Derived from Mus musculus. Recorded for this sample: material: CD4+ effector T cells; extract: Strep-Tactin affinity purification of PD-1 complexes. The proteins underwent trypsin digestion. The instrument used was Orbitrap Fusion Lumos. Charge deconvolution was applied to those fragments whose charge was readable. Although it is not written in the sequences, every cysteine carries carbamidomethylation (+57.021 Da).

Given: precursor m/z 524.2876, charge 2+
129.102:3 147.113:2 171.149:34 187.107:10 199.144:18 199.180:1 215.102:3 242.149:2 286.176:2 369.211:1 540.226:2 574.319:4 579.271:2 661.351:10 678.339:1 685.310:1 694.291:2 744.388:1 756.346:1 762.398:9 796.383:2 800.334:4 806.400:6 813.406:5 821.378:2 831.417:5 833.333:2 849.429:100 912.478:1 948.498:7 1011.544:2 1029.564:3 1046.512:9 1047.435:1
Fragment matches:
- y8, 849.429
- a2, 171.149
- b2, 199.144
- internal-VS, 187.107
- y6, 661.351
- y7, 762.398
- y9, 948.498
- y8-H2O, 831.417
- y5, 574.319
- y1-H2O, 129.102
- internal-QL, 242.149
- y1, 147.113
- b3, 286.176
- y7-H2O, 744.388
- b4-H2O, 369.211
Peptide call: VVSTSGEQLK
Certainty: almost certain
Close rivals: none
Mods: none
Error: -0.1 ppm
Share of listed intensity explained: 81%
Cleavages seen: 6 of 9
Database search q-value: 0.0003
Species: Mus musculus
Observed mass: 1046.561 Da
Order not fixed by the main ion series: G6-L9